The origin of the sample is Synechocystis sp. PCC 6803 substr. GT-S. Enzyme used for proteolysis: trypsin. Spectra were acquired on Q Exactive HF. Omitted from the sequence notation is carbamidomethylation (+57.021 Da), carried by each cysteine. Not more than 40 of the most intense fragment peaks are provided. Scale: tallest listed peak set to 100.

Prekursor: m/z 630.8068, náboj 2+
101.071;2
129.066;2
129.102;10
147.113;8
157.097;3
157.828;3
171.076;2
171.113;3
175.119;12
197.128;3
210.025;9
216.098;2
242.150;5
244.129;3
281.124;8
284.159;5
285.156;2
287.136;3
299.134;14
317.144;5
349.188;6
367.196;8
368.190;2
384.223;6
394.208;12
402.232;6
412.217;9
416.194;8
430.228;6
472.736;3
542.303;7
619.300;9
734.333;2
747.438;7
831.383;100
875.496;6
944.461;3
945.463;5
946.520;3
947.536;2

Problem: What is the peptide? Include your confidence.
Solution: GASTLPDTEVDR
Confidence: 99%
Not ruled out: none in contention

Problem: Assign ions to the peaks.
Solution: 175.119 is y1 | 619.300 is y5 | 734.333 is y6 | 831.383 is y7 | 416.194 is y7^2+ | 944.461 is y8 | 472.736 is y8^2+ | 129.066 is b2 | 216.098 is b3 | 317.144 is b4 | 430.228 is b5 | 299.134 is b4-H2O | 412.217 is b5-H2O | 101.071 is a2 | 402.232 is a5

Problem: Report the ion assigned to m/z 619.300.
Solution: m/z: 619.300 | Ion: y5 | Description: the last 5 residues (TEVDR), charge 1+

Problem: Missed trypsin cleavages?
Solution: No missed cleavages.